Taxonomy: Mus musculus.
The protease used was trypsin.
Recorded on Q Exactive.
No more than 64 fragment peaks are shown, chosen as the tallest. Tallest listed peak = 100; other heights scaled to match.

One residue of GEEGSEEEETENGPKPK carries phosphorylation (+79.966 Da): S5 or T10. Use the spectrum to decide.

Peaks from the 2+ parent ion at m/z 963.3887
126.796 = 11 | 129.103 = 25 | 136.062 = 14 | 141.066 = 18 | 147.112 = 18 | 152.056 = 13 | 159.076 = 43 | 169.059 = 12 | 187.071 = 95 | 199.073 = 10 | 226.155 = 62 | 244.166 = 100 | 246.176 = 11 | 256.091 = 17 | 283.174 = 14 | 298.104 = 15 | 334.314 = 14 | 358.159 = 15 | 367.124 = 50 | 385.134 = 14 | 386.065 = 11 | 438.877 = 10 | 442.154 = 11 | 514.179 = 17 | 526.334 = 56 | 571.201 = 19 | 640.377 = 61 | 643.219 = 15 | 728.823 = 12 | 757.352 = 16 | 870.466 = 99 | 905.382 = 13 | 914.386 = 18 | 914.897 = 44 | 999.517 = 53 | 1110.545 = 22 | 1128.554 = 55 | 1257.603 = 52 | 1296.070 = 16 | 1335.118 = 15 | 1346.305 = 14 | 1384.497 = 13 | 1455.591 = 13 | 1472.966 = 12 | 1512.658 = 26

It is S5, and not T10, that fits y(8) at 870.466, y(9) at 999.517 and y(10) at 1128.554. Site = S5; peptide = GEEGS[Phospho]EEEETENGPKPK.

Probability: 0.98
Fragment annotation: 244.166 -> y(2), 870.466 -> y(8), 187.071 -> b(2), 226.155 -> y(2)-H2O, 640.377 -> y(6), 526.334 -> y(5), 1128.554 -> y(10), 999.517 -> y(9), 1257.603 -> y(11), 159.076 -> a(2), 129.103 -> y(1)-H2O, 1110.545 -> y(10)-H2O, 571.201 -> b(6)-H3PO4, 147.112 -> y(1), 298.104 -> b(3)-H2O, 283.174 -> int GPK, 169.059 -> b(2)-H2O, 442.154 -> b(5)-H3PO4